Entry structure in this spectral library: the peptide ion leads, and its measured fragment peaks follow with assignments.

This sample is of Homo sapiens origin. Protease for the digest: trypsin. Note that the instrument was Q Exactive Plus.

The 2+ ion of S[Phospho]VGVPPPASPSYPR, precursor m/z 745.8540
120.080		2
125.389		1
126.055		10
129.102		6
130.064		1
136.062		15
141.102		2
152.056		39
159.091		3
164.001		1
169.098		5 [b2-H3PO4]
171.175		1
175.119		2 [y1]
195.113		8 [internal PP]
200.958		2
226.118		10 [b3-H3PO4]
230.079		1
267.073		2 [b2]
269.058		1
297.191		20
324.094		3 [b3]
325.186		2 [b4-H3PO4]
330.058		2
349.181		2
428.719		3 [y8-H2O(2+)]
437.722		17 [y8(2+)]
486.249		100 [y9(2+)]
510.270		7
519.290		7 [b6-H3PO4]
534.776		75 [y10(2+)]
619.310		9 [y5]
706.350		11 [y6]
874.441		46 [y8]
971.496		16 [y9]
1068.542		53 [y10]
1175.598		9
Reliability: confident

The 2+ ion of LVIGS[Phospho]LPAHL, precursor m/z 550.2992
136.061		16
185.165		100 [a2]
213.159		37 [b2]
240.133		4
269.160		29 [y2]
325.222		5
384.138		4
419.244		5
437.250		48 [y4]
500.452		5
545.280		9
619.358		12 [y6-H3PO4]
658.366		25
676.377		94 [y7-H3PO4]
789.462		61 [y8-H3PO4]
Reliability: confident

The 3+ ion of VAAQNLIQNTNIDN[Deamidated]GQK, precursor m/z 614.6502
120.081		6
129.102		58 [y1-H2O]
130.085		19 [y1-NH3]
136.063		62
143.117		26 [a2]
143.430		5
147.112		32 [y1]
152.056		100
155.080		6
171.112		45 [b2]
183.076		5
183.149		86
200.137		31
211.143		22
216.098		13
226.081		9
228.133		14
242.148		27 [b3]
243.109		14
275.170		5 [y2]
294.181		9
312.046		8
314.145		14 [internal AQN]
332.193		49 [y3]
342.197		5
356.190		10 [internal QNL]
370.208		7 [b4]
407.225		7
413.244		7
422.776		7
424.221		12
427.231		15 [internal AQNL]
441.233		33
447.219		84 [y4]
452.247		7
467.221		10 [b5-NH3]
484.250		30 [b5]
498.267		26
505.616		8
511.616		23
540.305		23
541.232		7
552.313		11
554.255		8
562.245		73 [y5]
580.308		37 [b6-NH3]
593.823		16
597.336		30 [b6]
668.392		15
675.330		41 [y6]
757.917		26
766.921		66
789.370		48 [y7]
847.437		16
865.450		69
Reliability: confident